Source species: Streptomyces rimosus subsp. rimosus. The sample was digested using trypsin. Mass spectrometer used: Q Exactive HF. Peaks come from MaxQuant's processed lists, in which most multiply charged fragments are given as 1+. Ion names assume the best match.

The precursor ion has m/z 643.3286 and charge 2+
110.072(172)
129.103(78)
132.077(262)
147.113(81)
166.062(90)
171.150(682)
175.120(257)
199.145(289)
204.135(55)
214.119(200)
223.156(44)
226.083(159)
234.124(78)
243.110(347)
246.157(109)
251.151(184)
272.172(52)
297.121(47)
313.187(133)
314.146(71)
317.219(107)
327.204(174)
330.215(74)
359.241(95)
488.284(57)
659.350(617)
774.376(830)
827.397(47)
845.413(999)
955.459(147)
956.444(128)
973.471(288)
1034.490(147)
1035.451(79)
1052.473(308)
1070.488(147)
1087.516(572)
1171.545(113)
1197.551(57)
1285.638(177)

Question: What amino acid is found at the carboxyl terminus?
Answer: R, that is, arginine.

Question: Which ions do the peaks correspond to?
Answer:
171.150  a2
175.120  y1
199.145  b2
214.119  internal VN
243.110  internal NQ
246.157  y2
313.187  b3
314.146  internal NQA
359.241  y3
488.284  y4
659.350  y6
774.376  y7
827.397  y8-18
845.413  y8
955.459  y9-18
956.444  y9-17
973.471  y9
1070.488  y10-17
1087.516  y10

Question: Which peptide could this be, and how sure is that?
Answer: VVNQADGNELAR, probability 0.99